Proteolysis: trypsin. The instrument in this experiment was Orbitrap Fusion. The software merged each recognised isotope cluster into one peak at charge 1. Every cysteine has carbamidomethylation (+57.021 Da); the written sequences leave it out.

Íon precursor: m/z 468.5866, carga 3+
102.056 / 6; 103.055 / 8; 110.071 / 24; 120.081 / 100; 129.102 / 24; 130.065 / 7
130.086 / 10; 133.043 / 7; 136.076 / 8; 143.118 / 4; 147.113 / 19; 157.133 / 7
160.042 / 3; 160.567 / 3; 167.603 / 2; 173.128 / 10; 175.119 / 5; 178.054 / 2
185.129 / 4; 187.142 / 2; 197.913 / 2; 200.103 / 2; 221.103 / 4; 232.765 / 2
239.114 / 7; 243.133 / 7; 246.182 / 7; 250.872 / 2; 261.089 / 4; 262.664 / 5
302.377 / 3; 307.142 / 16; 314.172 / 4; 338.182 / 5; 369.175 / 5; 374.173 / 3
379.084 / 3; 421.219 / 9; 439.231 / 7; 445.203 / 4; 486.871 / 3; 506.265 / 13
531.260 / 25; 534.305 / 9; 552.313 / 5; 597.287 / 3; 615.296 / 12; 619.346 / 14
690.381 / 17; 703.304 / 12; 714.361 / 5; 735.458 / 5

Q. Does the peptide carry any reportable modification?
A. Nope.

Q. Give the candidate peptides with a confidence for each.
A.
1. KLDEEVALEMVK [firm]

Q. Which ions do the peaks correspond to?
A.
ion	m/z
immonium E	102.056
y1-H2O	129.102
y1-NH3	130.086
y1	147.113
y2	246.182
internal-ALE	314.172
internal-LEM	374.173
y4	506.265
b5-H2O	597.287
b5	615.296
y5	619.346
y6	690.381
b6	714.361

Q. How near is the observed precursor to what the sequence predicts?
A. The error is +0.1 ppm relative to the theoretical m/z of 468.5865.